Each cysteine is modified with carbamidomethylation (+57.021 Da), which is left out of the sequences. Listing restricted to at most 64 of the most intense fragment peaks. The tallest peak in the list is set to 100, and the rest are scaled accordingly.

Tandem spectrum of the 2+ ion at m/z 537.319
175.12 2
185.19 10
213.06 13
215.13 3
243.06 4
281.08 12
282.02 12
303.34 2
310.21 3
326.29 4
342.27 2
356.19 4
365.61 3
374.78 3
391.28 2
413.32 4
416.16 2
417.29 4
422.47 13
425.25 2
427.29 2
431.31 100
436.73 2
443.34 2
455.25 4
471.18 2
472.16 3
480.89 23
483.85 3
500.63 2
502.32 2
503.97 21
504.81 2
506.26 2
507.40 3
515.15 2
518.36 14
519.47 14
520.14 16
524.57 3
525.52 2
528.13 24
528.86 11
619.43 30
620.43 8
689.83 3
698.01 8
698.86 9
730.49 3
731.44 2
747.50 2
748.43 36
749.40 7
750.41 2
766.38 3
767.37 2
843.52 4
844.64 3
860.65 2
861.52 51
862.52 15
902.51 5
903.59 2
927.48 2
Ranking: {"IVIETTNKR": "high"}
Modified residues: none
Calculated monoisotopic mass: 1072.6241 Da
Intensity explained: 66%
Backbone bonds with an ion: 7 of 8
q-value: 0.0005
Source protein: Sublancin immunity protein SunI (sunI, O31989)
Location: 77-85
Species: Bacillus subtilis
Precursor neutral mass: 1072.623 Da
Order taken from the database: N7-K8
Peak identities:
ion	m/z
y1	175.12
y3	417.29
y4	518.36
y5	619.43
y5++	310.21
y6	748.43
y6++	374.78
y7	861.52
y7++	431.31
y8++	480.89
b2	213.06
b3	326.29
b4	455.25
y6-H2O	730.49
y7-H2O	843.52
y7-H2O++	422.47
a2	185.19
prec-H2O++	528.13
y5 M+1	620.43
y6 M+1	749.40
y7 M+1	862.52

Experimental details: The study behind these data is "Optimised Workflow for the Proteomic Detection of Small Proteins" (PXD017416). The sample originates from Bacillus subtilis subsp. subtilis str. 168. Conditions of this sample: strain: 168 trp+; material: cells; extract: trypsin digest; method: LTQ Orbitrap Elite, CID. For digestion, trypsin was used. Fragmentation was done with CID. Low-resolution MS/MS; allow 0.5 m/z on fragment masses.